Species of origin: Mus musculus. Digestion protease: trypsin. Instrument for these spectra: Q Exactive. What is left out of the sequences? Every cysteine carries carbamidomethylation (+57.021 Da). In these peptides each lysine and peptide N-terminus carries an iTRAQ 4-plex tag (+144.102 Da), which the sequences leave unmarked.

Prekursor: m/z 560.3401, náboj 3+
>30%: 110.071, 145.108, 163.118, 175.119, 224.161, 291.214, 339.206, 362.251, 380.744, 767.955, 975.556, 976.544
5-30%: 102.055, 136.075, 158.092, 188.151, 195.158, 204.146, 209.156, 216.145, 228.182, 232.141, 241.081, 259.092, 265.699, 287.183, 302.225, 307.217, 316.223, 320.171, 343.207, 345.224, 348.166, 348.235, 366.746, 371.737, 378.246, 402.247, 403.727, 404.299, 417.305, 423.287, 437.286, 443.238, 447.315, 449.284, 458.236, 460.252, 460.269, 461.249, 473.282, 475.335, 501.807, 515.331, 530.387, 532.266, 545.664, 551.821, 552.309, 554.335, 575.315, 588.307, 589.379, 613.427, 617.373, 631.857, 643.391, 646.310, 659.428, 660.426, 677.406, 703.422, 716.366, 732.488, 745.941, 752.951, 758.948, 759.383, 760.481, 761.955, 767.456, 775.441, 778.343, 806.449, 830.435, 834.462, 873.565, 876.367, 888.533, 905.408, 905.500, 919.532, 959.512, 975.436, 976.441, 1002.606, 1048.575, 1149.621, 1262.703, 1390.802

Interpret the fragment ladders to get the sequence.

The neutral mass of the precursor (m/z 560.3401, 3+) is 1677.998 Da.

y series, read from the C-terminus, starting from water plus a proton (19.018):
y1 175.119: +156.101 = R
y2 447.315: +272.196 = K(+144.10)
y4 677.406: +230.091 = a gap that may be E + T, or M + V (this step gives no order)
y5 806.449: +129.043 = E
y6 919.532: +113.083 = L/I
y7 1048.575: +129.043 = E
y8 1149.621: +101.046 = T
y9 1262.703: +113.082 = L/I
MH+ - last y ion: 416.30 = K(+144.10) with the terminal +144.10

b ions in order from the N-terminus, measured from a proton (1.007):
b1 417.305: +416.298 = K(+144.10) with the terminal +144.10
b2 530.387: +113.082 = L/I
b4 760.481: +230.094 = a gap that may be E + T, or M + V (this step gives no order)
b5 873.565: +113.084 = L/I
b6 1002.606: +129.041 = E

Putting the steps together: KLTELE[gap 230.091]KR. This is not a full sequence. L is written for L/I.

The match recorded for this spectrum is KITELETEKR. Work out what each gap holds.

- TE: calculated 230.090, observed 230.091
Peptide mass: 1677.999 Da (calculated).

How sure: 99%
Ion assignments: E immonium (102.055) | tag ion (145.108) | y1-NH3+ (158.092) | y1+ (175.119) | b1++ (209.156) | y2++ (224.161) | b2++ (265.699) | b3-H2O++ (307.217) | b3++ (316.223) | y4++ (339.206) | b4-H2O++ (371.737) | b4++ (380.744) | y5++ (403.727) | b1+ (417.305) | b5++ (437.286) | y2+ (447.315) | y6++ (460.269) | b6++ (501.807) | b2+ (530.387) | p-H2O+++ (554.335) | y8++ (575.315) | b3-H2O+ (613.427) | y9++ (631.857) | y4+ (677.406) | a4+ (732.488) | b9++ (752.951) | b4+ (760.481) | y5+ (806.449) | b5+ (873.565) | y6+ (919.532) | b6+ (1002.606) | y7+ (1048.575) | y8+ (1149.621) | y9+ (1262.703)